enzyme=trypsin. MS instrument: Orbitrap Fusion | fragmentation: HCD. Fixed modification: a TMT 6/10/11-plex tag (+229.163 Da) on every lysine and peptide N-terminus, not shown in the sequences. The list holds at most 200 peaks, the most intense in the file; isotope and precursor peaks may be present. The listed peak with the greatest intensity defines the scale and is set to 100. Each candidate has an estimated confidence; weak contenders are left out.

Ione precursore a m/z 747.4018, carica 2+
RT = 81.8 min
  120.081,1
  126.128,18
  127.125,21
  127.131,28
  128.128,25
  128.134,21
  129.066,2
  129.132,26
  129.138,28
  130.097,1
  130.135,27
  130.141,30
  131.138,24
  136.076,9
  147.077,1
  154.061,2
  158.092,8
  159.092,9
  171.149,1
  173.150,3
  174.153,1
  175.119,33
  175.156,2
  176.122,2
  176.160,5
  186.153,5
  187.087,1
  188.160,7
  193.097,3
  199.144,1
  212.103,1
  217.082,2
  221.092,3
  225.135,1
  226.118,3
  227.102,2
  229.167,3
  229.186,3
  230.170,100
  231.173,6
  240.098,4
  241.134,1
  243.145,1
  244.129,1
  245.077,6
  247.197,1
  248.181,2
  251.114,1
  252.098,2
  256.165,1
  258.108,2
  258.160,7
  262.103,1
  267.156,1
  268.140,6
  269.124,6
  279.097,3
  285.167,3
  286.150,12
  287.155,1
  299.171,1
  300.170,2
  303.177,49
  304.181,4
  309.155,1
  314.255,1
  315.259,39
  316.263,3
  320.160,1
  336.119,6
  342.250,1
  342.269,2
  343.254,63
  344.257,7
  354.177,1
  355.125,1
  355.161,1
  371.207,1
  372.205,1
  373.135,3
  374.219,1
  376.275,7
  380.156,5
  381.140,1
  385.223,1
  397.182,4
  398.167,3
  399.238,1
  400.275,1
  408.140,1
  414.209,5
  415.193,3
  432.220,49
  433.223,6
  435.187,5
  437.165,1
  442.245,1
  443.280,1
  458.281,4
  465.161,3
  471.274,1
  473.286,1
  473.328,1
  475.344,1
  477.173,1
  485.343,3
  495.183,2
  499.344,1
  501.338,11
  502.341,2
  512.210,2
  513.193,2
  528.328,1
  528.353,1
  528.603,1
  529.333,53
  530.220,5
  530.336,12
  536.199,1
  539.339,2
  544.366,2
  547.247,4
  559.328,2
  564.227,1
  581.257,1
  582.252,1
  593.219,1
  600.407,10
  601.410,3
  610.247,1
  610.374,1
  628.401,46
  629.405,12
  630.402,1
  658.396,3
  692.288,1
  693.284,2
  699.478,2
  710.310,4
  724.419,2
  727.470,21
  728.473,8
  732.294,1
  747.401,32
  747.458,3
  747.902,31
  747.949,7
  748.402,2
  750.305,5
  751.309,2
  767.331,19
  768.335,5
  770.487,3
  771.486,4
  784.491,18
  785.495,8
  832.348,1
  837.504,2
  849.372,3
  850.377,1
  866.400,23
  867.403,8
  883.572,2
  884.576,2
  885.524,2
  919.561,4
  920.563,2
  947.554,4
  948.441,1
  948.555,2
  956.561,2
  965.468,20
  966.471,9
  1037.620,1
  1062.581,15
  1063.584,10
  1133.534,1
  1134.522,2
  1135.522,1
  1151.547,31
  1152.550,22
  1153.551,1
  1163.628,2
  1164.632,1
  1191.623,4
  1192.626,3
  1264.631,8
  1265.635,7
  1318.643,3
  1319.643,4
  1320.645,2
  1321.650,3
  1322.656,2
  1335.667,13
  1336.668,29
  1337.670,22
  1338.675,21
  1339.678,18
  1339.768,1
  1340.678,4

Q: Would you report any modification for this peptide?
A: No, there is none to report.

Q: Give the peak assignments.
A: tag reporter 126.128 | tag reporter 127.125 | tag reporter 127.131 | tag reporter 128.128 | tag reporter 128.134 | tag reporter 129.132 | tag reporter 129.138 | tag reporter 130.135 | tag reporter 130.141 | tag reporter 131.138 | immonium Y 136.076 | y(1)-NH3 158.092 | immonium W 159.092 | internal VV-CO 171.149 | y(1) 175.119 | y(1) isotope 176.122 | internal GY-CO 193.097 | internal VV 199.144 | internal DE-CO 217.082 | internal GY 221.092 | intact tag 230.170 | intact tag isotope 231.173 | internal EQ-H2O 240.098 | internal DE 245.077 | internal VVG 256.165 | internal EQ 258.108 | internal YD 279.097 | y(2)-H2O 285.167 | y(2)-NH3 286.150 | y(2)-NH3 isotope 287.155 | y(2) 303.177 | y(2) isotope 304.181 | a(1) 315.259 | a(1) isotope 316.263 | internal VGY 320.160 | internal GYD 336.119 | b(1) 343.254 | b(1) isotope 344.257 | internal DEQ-H2O 355.125 | internal DEQ 373.135 | internal WVV 385.223 | internal YDE 408.140 | y(3)-H2O 414.209 | y(3)-NH3 415.193 | y(3) 432.220 | y(3) isotope 433.223 | internal VGYD 435.187 | internal WVVG 442.245 | internal GYDE 465.161 | a(2) 501.338 | a(2) isotope 502.341 | b(2) 529.333 | y(4)-NH3 530.220 | b(2) isotope 530.336 | internal YDEQ 536.199 | y(4) 547.247 | a(3) 600.407 | a(3) isotope 601.410 | b(3) 628.401 | b(3) isotope 629.405 | y(5)-NH3 693.284 | a(4) 699.478 | y(5) 710.310 | b(4) 727.470 | b(4) isotope 728.473 | precursor++ 747.401 | precursor++ isotope 747.902 | precursor++ 2nd isotope 748.402 | y(6)-NH3 750.305 | y(6)-NH3 isotope 751.309 | y(6) 767.331 | y(6) isotope 768.335 | b(5) 784.491 | b(5) isotope 785.495 | y(7)-NH3 849.372 | y(7)-NH3 isotope 850.377 | y(7) 866.400 | y(7) isotope 867.403 | a(6) 919.561 | a(6) isotope 920.563 | b(6) 947.554 | y(8)-NH3 948.441 | b(6) isotope 948.555 | y(8) 965.468 | y(8) isotope 966.471 | b(7) 1062.581 | b(7) isotope 1063.584 | y(9)-H2O 1133.534 | y(9)-NH3 1134.522 | y(9)-NH3 isotope 1135.522 | y(9) 1151.547 | y(9) isotope 1152.550 | y(9) 2nd isotope 1153.551 | a(8) 1163.628 | a(8) isotope 1164.632 | b(8) 1191.623 | b(8) isotope 1192.626

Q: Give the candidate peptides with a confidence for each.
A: LWVVGYDEQR
Certainty: secure
Further peaks fit a co-eluting peptide: LDTVINAYK (2+), giving y(1) 376.275 | b(2) 458.281 | y(2) 539.339 | b(3) 559.328 | y(3) 610.374 | b(4) 658.396 | y(4) 724.419 | b(5) 771.486 | y(5) 837.504 | b(6) 885.524 | b(7) 956.561 | y(7) 1037.620